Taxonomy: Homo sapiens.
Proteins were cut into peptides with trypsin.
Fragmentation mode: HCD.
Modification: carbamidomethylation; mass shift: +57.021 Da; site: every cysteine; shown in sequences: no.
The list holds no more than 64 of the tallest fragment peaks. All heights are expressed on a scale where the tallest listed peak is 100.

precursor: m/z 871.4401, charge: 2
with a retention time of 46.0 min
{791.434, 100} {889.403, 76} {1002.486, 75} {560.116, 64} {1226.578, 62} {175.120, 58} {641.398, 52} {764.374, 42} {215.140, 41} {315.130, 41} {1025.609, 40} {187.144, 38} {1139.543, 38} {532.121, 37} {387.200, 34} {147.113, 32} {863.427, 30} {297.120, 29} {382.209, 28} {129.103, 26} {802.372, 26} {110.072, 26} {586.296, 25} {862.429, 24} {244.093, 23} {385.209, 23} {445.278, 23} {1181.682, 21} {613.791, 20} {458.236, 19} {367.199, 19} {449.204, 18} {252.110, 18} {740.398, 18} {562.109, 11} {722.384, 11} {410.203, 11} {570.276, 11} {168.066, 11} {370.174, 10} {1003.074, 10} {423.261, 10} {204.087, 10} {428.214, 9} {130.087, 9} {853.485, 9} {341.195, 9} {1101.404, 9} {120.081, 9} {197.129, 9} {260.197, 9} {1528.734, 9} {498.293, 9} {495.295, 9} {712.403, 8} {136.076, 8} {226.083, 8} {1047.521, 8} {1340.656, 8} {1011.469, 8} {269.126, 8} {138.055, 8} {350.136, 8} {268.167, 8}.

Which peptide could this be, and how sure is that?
{"TLSTLSHLSSEGAAPDR": "99%"}

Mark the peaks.
889.40 → y9
1002.49 → y10
1226.58 → y12
175.12 → y1
764.37 → y15^2
215.14 → b2
187.14 → a2
1139.54 → y11
387.20 → y3
802.37 → y8
110.07 → imm. H
586.30 → y6
862.43 → prec-18^2
385.21 → b4-18
613.79 → y12^2
458.24 → y4
740.40 → b7
722.38 → b7-18
570.28 → y11^2
370.17 → y3-17
853.49 → b8
197.13 → b2-18
498.29 → b5-18
712.40 → a7